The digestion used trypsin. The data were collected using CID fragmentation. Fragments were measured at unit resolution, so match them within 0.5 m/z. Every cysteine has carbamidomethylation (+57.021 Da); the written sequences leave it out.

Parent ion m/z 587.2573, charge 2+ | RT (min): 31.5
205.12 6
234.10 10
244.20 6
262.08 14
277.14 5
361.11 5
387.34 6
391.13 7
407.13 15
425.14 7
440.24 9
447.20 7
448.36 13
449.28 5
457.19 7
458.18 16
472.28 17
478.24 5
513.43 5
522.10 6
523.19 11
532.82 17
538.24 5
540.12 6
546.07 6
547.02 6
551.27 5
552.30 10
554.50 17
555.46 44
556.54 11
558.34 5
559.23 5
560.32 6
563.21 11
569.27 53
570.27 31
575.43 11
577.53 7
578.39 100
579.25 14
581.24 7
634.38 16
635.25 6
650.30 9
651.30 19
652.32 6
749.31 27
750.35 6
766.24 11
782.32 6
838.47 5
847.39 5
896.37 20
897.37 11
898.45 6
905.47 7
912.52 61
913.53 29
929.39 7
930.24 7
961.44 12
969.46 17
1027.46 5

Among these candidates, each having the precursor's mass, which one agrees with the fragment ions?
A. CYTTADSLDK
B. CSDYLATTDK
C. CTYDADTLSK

Choose C, CTYDADTLSK. Ion matches (b and y): 6 for A, 3 for B and 11 for C.

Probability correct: 99%
Peak annotations:
578.39 p-18(2+)
912.52 y8
913.53 y8+i
749.31 y7
634.38 y6
407.13 b3-18
262.08 b2
448.36 y4
563.21 y5
234.10 y2 or a2
425.14 b3
522.10 b4-18
540.12 b4
750.35 y7+i
635.25 y6+i
244.20 b2-18
449.28 y4+i
1027.46 b9